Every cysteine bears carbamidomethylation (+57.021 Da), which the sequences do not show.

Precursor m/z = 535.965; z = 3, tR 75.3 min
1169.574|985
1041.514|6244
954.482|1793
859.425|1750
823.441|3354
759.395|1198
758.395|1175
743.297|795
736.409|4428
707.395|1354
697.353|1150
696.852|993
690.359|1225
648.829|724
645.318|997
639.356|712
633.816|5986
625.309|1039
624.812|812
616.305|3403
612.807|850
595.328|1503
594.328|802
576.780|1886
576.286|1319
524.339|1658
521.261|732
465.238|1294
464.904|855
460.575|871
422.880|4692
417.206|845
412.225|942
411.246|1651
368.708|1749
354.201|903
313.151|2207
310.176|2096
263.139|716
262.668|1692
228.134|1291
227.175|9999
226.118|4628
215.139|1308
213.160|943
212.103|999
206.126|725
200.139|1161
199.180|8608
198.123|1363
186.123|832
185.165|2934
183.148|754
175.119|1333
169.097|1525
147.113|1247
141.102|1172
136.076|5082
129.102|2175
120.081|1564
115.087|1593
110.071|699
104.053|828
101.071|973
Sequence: LLLPQSMSPDIHVR
Estimated confidence: 0.99
Alternatives: none found
Explained intensity: 60%; Cleavages seen: 11 of 13; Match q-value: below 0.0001; From protein: PqqD family protein (DWX27_04305, A0A415A8P1); Residues: 45-58; Observed mass: 1604.873 Da; Order not fixed by the main ion series: H12-V13
Peak identities: 101.071 is immonium Q, 104.053 is immonium M, 110.071 is immonium H, 175.119 is y1, 198.123 is internal-PQ-CO, 199.180 is a2, 206.126 is y3²⁺, 226.118 is internal-PQ, 227.175 is b2, 262.668 is y4²⁺, 313.151 is internal-PQS, 368.708 is y6²⁺, 411.246 is y3, 412.225 is y7²⁺, 422.880 is y11³⁺, 460.575 is y12³⁺, 521.261 is y9²⁺, 576.286 is y10-H2O²⁺, 576.780 is y10-NH3²⁺, 624.812 is y11-H2O²⁺, 625.309 is y11-NH3²⁺, 633.816 is y11²⁺, 639.356 is y5, 690.359 is y12²⁺, 736.409 is y6, 823.441 is y7, 954.482 is y8, 1041.514 is y9, 1169.574 is y10

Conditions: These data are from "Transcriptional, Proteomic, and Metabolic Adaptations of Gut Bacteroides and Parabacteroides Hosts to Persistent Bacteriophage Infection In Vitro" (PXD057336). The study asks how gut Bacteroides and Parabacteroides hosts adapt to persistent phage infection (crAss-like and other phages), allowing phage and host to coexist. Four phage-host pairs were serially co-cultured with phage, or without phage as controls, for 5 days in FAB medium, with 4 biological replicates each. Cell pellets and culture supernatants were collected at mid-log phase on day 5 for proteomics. The protease here was trypsin. Mass spectrometer: Orbitrap Exploris 480. Fragmentation method: HCD.